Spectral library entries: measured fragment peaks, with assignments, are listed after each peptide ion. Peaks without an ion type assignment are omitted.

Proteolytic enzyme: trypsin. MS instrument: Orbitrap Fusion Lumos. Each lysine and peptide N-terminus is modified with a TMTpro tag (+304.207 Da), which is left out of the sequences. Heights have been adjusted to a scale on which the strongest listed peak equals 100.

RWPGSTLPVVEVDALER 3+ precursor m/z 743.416
175.118	31	y(1)
197.128	17	internal PV
201.123	6	internal VE-CO
229.117	9	internal VE
287.135	11	y(2)-NH3
296.195	8	internal PVV
305.212	7	intact tag
425.238	12	internal PVVE
444.754	9	b(5)^2+
488.281	100	y(4)
495.277	46	b(6)^2+
542.812	10	b(7)-H2O^2+
551.820	55	b(7)^2+
563.806	13	y(10)^2+
600.344	25	b(8)^2+
603.309	26	y(5)
630.367	16	b(2)-NH3
649.880	38	b(9)^2+
650.381	39	b(9)^2+ iso1
699.413	23	b(10)^2+
699.915	25	b(10)^2+ iso1
702.379	35	y(6)
737.746	17	precursor-NH3^3+
763.937	24	b(11)^2+
764.438	30	b(11)^2+ iso1
831.419	60	y(7)
870.987	31	b(13)^2+
871.485	41	b(13)^2+ iso1
888.498	8	b(5)
906.502	17	b(14)^2+
930.487	84	y(8)
954.530	10	b(15)-NH3^2+
961.550	10	a(6)
972.527	14	b(6)-NH3
989.551	18	b(6)
1029.554	31	y(9)
1074.636	31	a(7)
1102.637	27	b(7)
1126.608	98	y(10)
1581.842	13	y(15)
1582.849	18	y(15) iso1
Confidence: confident, 99%

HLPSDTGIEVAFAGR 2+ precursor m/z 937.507
175.119	6	y(1)
305.215	10	intact tag
414.278	14	a(1)
442.273	74	b(1)
450.247	4	y(4)
527.362	8	a(2)
555.357	54	b(2)
620.350	10	y(6)
627.837	11	b(9)^2+
677.371	8	b(10)^2+
712.890	4	b(11)^2+
854.469	8	b(5)
928.502	6	precursor-H2O^2+
1020.545	37	y(10)
1222.603	7	y(12)
1319.655	100	y(13)
1432.742	25	y(14)
Confidence: confident, 99%

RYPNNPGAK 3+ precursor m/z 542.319
231.162	9	b(1)^2+
305.214	14	intact tag
326.144	11	internal PNN
338.720	37	y(4)^2+
418.242	18	b(4)^2+
451.321	39	y(1)
461.312	17	b(1)
466.748	10	b(5)-NH3^2+
475.262	42	b(5)^2+
522.355	34	y(2)
523.786	17	b(6)^2+
536.641	13	precursor-NH3^3+
552.298	31	b(7)^2+
579.380	52	y(3)
587.816	17	b(8)^2+
607.354	50	b(2)-NH3
676.432	100	y(4)
818.450	27	b(4)-NH3
835.475	20	b(4)
921.519	15	a(5)
932.492	30	b(5)-NH3
949.519	49	b(5)
1001.568	14	y(7)
1103.584	11	b(7)
1146.629	27	a(8)
1174.624	15	b(8)
Confidence: confident, 99%